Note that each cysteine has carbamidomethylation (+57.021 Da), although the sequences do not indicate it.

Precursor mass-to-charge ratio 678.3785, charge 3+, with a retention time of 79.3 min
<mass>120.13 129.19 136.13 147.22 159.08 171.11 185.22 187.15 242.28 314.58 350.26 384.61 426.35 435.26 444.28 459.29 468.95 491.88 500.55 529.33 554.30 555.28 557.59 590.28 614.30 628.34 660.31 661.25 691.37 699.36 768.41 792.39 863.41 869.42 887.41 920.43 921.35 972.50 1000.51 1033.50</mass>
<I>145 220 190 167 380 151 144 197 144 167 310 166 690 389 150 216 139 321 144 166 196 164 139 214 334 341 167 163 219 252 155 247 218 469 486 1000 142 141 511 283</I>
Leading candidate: RQPFVASTLLGATTMAQLK (near certain)
Formula: C90H153N25O26S
Intensity explained: 62%
Observed mass: 2032.114 Da
Fragment ions:
120.13	immonium F
147.22	y1
314.58	b5^2+
350.26	b6^2+
444.28	b8^2+
459.29	y4
491.88	b9-H2O^2+
500.55	b9^2+
529.33	b4
557.59	b10^2+
590.28	y5
628.34	b5
691.37	y6
699.36	b6
768.41	b7-H2O
792.39	y7
863.41	y8
869.42	b8-H2O
887.41	b8 or b17^2+
920.43	y9
921.35	y9 iso1
1000.51	b9
1033.50	y10

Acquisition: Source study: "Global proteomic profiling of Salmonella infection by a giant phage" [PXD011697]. The origin of the sample is Salmonella phage SPN3US. Conditions of this sample: material: cells; medium: M9CA medium with glucose. Digested with trypsin. Source instrument: Orbitrap Fusion Lumos. Fragment m/z values are accurate only to about 0.5.